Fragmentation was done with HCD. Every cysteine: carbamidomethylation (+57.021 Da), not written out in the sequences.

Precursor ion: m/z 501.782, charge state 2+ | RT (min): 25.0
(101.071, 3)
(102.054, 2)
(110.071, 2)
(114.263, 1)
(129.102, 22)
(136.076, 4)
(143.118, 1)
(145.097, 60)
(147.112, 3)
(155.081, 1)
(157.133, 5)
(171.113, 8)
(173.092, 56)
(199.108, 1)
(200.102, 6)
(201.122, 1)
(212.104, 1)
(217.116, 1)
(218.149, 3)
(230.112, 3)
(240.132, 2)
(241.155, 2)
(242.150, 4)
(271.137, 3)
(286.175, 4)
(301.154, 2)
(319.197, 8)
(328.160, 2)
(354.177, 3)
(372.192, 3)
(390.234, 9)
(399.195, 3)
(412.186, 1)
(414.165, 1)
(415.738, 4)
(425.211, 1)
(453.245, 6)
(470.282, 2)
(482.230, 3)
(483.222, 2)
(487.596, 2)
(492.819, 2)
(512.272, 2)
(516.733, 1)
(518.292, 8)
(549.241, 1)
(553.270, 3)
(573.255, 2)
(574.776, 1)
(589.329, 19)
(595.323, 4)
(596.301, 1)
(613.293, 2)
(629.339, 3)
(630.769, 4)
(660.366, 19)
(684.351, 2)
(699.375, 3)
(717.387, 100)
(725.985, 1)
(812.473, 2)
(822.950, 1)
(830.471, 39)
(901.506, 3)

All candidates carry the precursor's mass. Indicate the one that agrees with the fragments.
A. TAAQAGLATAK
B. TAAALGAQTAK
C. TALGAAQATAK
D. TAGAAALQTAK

Best fit: C
The b and y ions that match come to 9 for A, 8 for B, 13 for C and 10 for D.

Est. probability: 99%
Peak annotations: imm. Q (101.07) | y1-H2O (129.10) | int LG-CO (143.12) | a2 (145.10) | y1 (147.11) | b2-H2O (155.08) | int LG (171.11) | b2 (173.09) | int AQ (200.10) | y2-NH3 (201.12) | y2 (218.15) | int ALG (242.15) | int AAQ (271.14) | b3 (286.18) | y3 (319.20) | int GAAQ (328.16) | y4 (390.23) | y9^2 (415.74) | y5 (518.29) | y6 (589.33) | b7-H2O (595.32) | b7-NH3 (596.30) | y7 (660.37) | y8-H2O (699.38) | y8 (717.39) | y9 (830.47) | y10 (901.51)